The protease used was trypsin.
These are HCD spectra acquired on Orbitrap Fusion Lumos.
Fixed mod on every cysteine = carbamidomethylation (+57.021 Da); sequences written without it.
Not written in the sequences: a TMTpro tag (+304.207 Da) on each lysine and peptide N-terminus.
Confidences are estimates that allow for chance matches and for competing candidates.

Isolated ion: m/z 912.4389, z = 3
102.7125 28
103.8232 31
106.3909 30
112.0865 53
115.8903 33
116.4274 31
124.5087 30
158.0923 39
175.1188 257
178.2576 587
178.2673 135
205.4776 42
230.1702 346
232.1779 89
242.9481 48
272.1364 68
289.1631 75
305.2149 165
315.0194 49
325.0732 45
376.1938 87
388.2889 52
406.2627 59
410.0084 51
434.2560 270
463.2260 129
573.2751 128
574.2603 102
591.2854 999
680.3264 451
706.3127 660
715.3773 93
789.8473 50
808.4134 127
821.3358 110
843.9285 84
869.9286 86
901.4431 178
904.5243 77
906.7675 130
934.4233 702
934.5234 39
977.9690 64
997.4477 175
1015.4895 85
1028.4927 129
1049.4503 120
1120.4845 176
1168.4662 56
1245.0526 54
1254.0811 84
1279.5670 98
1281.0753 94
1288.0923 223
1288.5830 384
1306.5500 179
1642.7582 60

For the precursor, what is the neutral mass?
Neutral mass: 2734.295 Da; formula: (m/z − 1.00728) × 3.

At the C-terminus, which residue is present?
Arginine, R.

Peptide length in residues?
The peptide is 19 residues long.

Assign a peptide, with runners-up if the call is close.
EMDTSEKGEADLDDQSSNR
Probability correct: 99%

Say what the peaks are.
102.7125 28 none
103.8232 31 none
106.3909 30 none
112.0865 53 R-NH3 immonium
115.8903 33 none
116.4274 31 none
124.5087 30 none
158.0923 39 y(1)-NH3
175.1188 257 y(1)
178.2576 587 none
178.2673 135 none
205.4776 42 none
230.1702 346 none
232.1779 89 none
242.9481 48 none
272.1364 68 y(2)-NH3
289.1631 75 y(2)
305.2149 165 cleaved tag
315.0194 49 none
325.0732 45 none
376.1938 87 y(3)
388.2889 52 none
406.2627 59 a(1)
410.0084 51 none
434.2560 270 b(1)
463.2260 129 y(4)
573.2751 128 y(5)-H2O
574.2603 102 y(5)-NH3
591.2854 999 y(5)
680.3264 451 b(3)
706.3127 660 y(6)
715.3773 93 b(7)++
789.8473 50 none
808.4134 127 b(9)++
821.3358 110 y(7)
843.9285 84 b(10)++
869.9286 86 y(13)++
901.4431 178 b(11)++
904.5243 77 none
906.7675 130 parent-NH3+++
934.4233 702 y(8)
934.5234 39 none
977.9690 64 y(15)++
997.4477 175 b(6)
1015.4895 85 b(13)++
1028.4927 129 y(16)++
1049.4503 120 y(9)
1120.4845 176 y(10)
1168.4662 56 none
1245.0526 54 none
1254.0811 84 none
1279.5670 98 none
1281.0753 94 none
1288.0923 223 none
1288.5830 384 none
1306.5500 179 y(12)
1642.7582 60 none

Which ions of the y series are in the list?
y1, y2, y3, y4, y5, y6, y7, y8, y9, y10, y12, y13, y15 and y16.

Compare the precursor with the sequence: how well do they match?
Using the theoretical m/z of 912.4356, one obtains an error of +3.7 ppm.

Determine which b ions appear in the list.
b1, b3, b6, b7, b9, b10, b11 and b13.

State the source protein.
Protein phosphatase 1 regulatory subunit 12B (Ppp1r12b, Q8BG95), residues 768 to 786.